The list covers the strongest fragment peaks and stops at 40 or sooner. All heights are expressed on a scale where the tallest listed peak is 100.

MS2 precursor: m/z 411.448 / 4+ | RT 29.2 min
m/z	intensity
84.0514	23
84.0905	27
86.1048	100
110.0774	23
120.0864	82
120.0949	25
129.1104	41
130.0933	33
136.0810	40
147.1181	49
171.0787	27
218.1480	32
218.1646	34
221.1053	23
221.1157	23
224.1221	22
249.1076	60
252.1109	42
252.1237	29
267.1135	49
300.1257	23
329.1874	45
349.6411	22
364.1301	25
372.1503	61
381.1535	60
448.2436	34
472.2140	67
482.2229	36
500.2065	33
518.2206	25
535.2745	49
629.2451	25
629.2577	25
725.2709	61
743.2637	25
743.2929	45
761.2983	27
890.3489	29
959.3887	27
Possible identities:
* EHNHENFSISTEAK (99%)
Cleavages seen: 7 of 13
Fragment matches: {"y2": 218.1480, "y4": 448.2436, "y5": 535.2745, "b2": 267.1135, "b3": 381.1535, "b4": 518.2206, "b6": 761.2983, "y3-H2O": 329.1874, "b3-NH3": 364.1301, "b4-H2O": 500.2065, "b5-H2O": 629.2451, "b6-H2O": 743.2929, "b6-H2O++": 372.1503, "b7-H2O": 890.3489}

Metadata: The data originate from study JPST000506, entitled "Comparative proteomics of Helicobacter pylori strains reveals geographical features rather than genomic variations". Sample conditions: organism: Helicobacter pylori. The enzyme used for digestion was trypsin.